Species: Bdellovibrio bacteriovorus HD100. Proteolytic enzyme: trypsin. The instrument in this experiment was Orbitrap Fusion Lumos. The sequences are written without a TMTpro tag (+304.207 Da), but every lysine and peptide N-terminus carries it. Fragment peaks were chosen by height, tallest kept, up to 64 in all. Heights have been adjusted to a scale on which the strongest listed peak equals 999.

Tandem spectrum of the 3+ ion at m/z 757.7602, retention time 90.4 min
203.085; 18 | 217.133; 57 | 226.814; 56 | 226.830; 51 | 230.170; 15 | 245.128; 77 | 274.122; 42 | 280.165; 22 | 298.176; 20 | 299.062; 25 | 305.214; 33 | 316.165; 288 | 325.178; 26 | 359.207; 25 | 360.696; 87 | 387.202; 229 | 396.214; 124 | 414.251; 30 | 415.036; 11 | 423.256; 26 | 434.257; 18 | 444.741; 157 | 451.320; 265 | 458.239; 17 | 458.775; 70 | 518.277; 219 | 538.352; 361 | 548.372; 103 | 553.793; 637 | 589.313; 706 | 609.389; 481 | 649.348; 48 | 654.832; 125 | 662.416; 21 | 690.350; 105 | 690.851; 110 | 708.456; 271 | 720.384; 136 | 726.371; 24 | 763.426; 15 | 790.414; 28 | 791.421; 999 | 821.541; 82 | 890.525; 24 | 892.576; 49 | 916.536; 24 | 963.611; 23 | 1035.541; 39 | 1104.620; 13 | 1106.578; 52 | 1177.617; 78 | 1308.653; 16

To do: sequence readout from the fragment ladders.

In neutral form, the 3+ precursor at m/z 757.7602 has a mass of 2270.259 Da.

Beginning at water plus a proton (19.018), read the y ions from the C-terminus:
y1 451.320: +432.302 = K(+304.21)
y2 538.352: +87.032 = S
y3 609.389: +71.037 = A
y4 708.456: +99.067 = V
y5 821.541: +113.085 = L/I
y6 892.576: +71.035 = A
y7 963.611: +71.035 = A
Remaining mass between the last y ion and MH+: 1307.66 = a gap, not read here

The b ions, taken from the N-terminus, build up from a proton (1.007):
b1 434.257: +433.250 = E with the terminal +304.21
b3 649.348: +215.091 = a gap (could be N + T, or Q + S, in either order)
b4 720.384: +71.036 = A
b5 791.421: +71.037 = A
b7 1035.541: +244.120 = a gap (could be F + P, or L/I + M, in either order)
b8 1106.578: +71.037 = A
b9 1177.617: +71.039 = A
b10 1308.653: +131.036 = M

From these steps alone: E{215.091}AA{244.120}AAMAALVASK. Read L as L or I.

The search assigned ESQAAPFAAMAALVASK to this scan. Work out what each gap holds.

215.091 = SQ (calculated 215.091)
244.120 = PF (calculated 244.121)
Total: 2270.259 Da calculated, 2270.259 Da from the precursor.

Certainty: near certain
Assigned peaks: [(451.320, "y1"), (538.352, "y2"), (609.389, "y3"), (708.456, "y4"), (821.541, "y5"), (892.576, "y6"), (963.611, "y7"), (434.257, "b1"), (649.348, "b3"), (720.384, "b4"), (791.421, "b5"), (1035.541, "b7"), (1106.578, "b8"), (1177.617, "b9"), (1308.653, "b10"), (763.426, "a5"), (203.085, "internal-AM"), (217.133, "internal-PF-CO"), (245.128, "internal-PF"), (274.122, "internal-AAM"), (316.165, "internal-APF"), (387.202, "internal-AAPF"), (305.214, "intact tag")]